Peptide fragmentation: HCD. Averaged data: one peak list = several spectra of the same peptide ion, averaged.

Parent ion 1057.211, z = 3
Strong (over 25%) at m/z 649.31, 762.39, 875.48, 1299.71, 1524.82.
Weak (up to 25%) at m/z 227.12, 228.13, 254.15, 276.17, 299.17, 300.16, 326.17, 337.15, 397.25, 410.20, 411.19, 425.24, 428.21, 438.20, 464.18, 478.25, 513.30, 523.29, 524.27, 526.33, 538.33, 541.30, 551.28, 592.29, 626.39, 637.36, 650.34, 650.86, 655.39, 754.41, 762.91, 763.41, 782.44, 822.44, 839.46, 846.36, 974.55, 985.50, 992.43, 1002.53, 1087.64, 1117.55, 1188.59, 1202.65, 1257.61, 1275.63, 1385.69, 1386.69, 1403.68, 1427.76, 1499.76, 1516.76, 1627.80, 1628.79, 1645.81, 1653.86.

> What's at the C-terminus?
R, arginine.

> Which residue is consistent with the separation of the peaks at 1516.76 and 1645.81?
Spacing 129.05 -> glutamate (E), residue mass 129.04.

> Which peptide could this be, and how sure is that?
QGIELIQGYDASQLEPQPDLVIIGNAMTR - confident

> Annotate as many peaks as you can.
276.17 (y2); 478.25 (y4); 592.29 (y5); 649.31 (y6); 762.39 (y7); 875.48 (y8); 974.55 (y9); 1087.64 (y10); 1202.65 (y11); 1299.71 (y12); 1427.76 (y13); 1524.82 (y14); 762.91 (y14 2+); 1653.86 (y15); 299.17 (b3); 428.21 (b4); 541.30 (b5); 782.44 (b7); 839.46 (b8); 1002.53 (b9); 1117.55 (b10); 1188.59 (b11); 1275.63 (b12); 1403.68 (b13); 1516.76 (b14); 1645.81 (b15); 754.41 (y14-NH3 2+); 410.20 (b4-H2O); 411.19 (b4-NH3); 523.29 (b5-H2O); 524.27 (b5-NH3); 637.36 (b6-NH3); 822.44 (b8-NH3); 985.50 (b9-NH3); 1257.61 (b12-H2O); 1627.80 (b15-H2O); 1628.79 (b15-NH3); 513.30 (a5); 300.16 (internal-GIE); 326.17 (internal-PDL); 425.24 (internal-PDLV); 438.20 (internal-PQPD); 464.18 (internal-QGYD); 538.33 (internal-PDLVI); 551.28 (internal-PQPDL); 650.34 (internal-PQPDLV); 763.41 (y7 isotope)

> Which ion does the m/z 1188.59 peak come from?
Peak m/z 1188.59 -> b11: the first 11 residues (QGIELIQGYDA), charge 1+.

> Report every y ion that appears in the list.
y2, y4, y5, y6, y7, y8, y9, y10, y11, y12, y13, y14 and y15.

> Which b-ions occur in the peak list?
b3, b4, b5, b7, b8, b9, b10, b11, b12, b13, b14 and b15.

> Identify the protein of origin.
UDP-N-acetylmuramate--L-alanyl-gamma-D-glutamyl-meso-2,6-diaminoheptandioate ligase (mpl, P37773), residues 45 to 73.